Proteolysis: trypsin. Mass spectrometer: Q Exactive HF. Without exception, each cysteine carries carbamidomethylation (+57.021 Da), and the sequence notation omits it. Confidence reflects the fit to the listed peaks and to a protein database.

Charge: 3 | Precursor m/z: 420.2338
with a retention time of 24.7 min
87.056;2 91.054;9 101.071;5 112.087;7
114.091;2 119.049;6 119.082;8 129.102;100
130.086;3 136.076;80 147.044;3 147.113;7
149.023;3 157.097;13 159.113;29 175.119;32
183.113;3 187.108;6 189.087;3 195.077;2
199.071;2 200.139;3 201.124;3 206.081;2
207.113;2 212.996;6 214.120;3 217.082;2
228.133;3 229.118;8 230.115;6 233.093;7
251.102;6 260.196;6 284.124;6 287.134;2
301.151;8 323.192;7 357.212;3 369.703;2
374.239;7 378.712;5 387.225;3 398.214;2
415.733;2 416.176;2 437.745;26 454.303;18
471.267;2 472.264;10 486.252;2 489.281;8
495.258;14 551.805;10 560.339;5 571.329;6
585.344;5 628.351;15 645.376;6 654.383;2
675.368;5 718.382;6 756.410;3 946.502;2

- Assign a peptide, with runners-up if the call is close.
  GVLDTQGVSARR
Conf.: 99%

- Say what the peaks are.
  101.071 immonium Q | 112.087 immonium R-NH3 | 129.102 a2 | 157.097 b2 | 159.113 internal-VS-CO | 175.119 y1 | 187.108 internal-VS | 189.087 internal-DT-CO | 199.071 internal-DT-H2O | 201.124 internal-LD-CO | 217.082 internal-DT | 229.118 internal-LD | 230.115 internal-TQ | 287.134 internal-TQG | 323.192 y6++ | 378.712 y7-NH3++ | 387.225 y7++ | 437.745 y8++ | 472.264 y4-NH3 | 486.252 b5 | 489.281 y4 | 495.258 y9++ | 551.805 y10++ | 571.329 y5-NH3 | 628.351 y6-NH3 | 645.376 y6 | 756.410 y7-NH3

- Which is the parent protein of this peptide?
  Small ribosomal subunit protein uS12 (rpsL, A0A1I7NCY6, Hyphomicrobium facile), residues 100 to 111.

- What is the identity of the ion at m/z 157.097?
  That peak, m/z 157.097, is b2: the first 2 residues (GV), charge 1+.

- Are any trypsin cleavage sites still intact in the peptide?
  1; cleavage was missed after R11.

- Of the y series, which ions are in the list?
  y1, y4, y6, y7, y8, y9 and y10.